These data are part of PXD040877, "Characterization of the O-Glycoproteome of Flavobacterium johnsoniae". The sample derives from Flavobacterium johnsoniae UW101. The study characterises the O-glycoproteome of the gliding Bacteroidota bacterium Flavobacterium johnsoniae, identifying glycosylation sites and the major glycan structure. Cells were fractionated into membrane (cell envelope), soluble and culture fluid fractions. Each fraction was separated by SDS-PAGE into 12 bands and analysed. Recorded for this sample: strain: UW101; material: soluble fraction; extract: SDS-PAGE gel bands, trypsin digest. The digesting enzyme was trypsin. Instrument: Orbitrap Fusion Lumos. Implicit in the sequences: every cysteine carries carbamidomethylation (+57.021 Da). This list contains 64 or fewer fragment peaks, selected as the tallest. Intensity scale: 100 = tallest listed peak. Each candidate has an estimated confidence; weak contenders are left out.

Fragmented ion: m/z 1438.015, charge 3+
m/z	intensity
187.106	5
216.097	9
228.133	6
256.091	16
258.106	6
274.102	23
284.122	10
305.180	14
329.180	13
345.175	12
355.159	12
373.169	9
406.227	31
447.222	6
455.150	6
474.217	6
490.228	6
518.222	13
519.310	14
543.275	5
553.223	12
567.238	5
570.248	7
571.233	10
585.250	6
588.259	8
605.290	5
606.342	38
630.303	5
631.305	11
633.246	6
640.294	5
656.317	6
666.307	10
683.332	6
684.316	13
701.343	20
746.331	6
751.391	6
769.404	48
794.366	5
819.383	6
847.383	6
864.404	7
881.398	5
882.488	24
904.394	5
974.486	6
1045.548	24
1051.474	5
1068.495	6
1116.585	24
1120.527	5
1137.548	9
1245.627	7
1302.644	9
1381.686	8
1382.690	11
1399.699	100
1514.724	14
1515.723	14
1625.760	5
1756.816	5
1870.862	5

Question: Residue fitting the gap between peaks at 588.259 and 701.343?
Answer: The step is 113.084; leucine or isoleucine (L/I) has residue mass 113.084 and matches it.

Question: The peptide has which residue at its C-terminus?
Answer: Lysine, K.

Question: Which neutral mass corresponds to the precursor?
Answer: 4311.023 Da, found by subtracting 1.00728 from the m/z and multiplying the difference by 3.

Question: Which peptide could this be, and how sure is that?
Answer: ASDVTNLYGFAVEDNKIYAADAINNQDPGEAYIYSLTGTK
How sure: almost certain
Next best: none

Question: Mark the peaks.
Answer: 216.097 internal-TN, 228.133 internal-NL, 256.091 b3-H2O+, 258.106 internal-AAD, 274.102 b3+, 284.122 internal-PGE, 305.180 y3+, 329.180 internal-TNL, 345.175 a4+, 355.159 b4-H2O+, 373.169 b4+, 406.227 y4+, 447.222 internal-FAVE, 474.217 b5+, 518.222 internal-PGEAY, 519.310 y5+, 570.248 b6-H2O+, 571.233 b6-NH3+, 588.259 b6+, 606.342 y6+, 631.305 internal-PGEAYI, 683.332 b7-H2O+, 684.316 b7-NH3+, 701.343 b7+, 751.391 y7-H2O+, 769.404 y7+, 847.383 b8-NH3+, 864.404 b8+, 882.488 y8+, 904.394 b9-NH3+, 1045.548 y9+, 1051.474 b10-NH3+, 1068.495 b10+, 1116.585 y10+, 1120.527 b21-H2O++, 1245.627 y11+, 1302.644 y12+, 1381.686 y13-H2O+, 1382.690 y13-H2O+ 13C, 1399.699 y13+, 1514.724 y14+, 1515.723 y14+ 13C, 1625.760 y15-NH3+, 1756.816 y16+, 1870.862 y17+

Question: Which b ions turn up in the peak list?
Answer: b3, b4, b5, b6, b7, b8 and b10.

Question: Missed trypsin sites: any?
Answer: 1, C-terminal to K16.

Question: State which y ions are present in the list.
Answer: y3, y4, y5, y6, y7, y8, y9, y10, y11, y12, y13, y14, y16 and y17.